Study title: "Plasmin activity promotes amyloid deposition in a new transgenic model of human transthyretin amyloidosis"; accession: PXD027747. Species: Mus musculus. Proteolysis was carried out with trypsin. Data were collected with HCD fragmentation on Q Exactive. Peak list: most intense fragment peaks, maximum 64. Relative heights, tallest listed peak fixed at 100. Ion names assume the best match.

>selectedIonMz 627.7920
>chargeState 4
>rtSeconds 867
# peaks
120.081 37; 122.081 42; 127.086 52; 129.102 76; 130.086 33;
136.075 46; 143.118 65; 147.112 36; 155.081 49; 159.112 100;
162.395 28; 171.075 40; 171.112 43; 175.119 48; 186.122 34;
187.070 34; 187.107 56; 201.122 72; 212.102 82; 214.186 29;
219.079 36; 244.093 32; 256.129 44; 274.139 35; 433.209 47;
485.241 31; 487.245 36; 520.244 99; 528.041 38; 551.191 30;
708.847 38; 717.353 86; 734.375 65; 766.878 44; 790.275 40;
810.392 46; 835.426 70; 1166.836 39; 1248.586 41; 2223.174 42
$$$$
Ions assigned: 175.119 y1, 219.079 b2, 256.129 int(SVS-H2O), 274.139 int(SVS), 433.209 y5, 520.244 y6, 708.847 y15-NH3²⁺, 717.353 y15²⁺, 734.375 y8, 766.878 y16²⁺, 790.275 b8, 810.392 y17²⁺, 835.426 y9
Possible sequences:
  MSGECAPNVSVSVSTSHTTISGGGSR (highly likely)
Modifications: none
Elemental formula: C99H166N32O40S2
Theoretical neutral mass: 2507.1381 Da
Matched intensity: 36%
Organism: Homo sapiens
Measured neutral mass: 2507.139 Da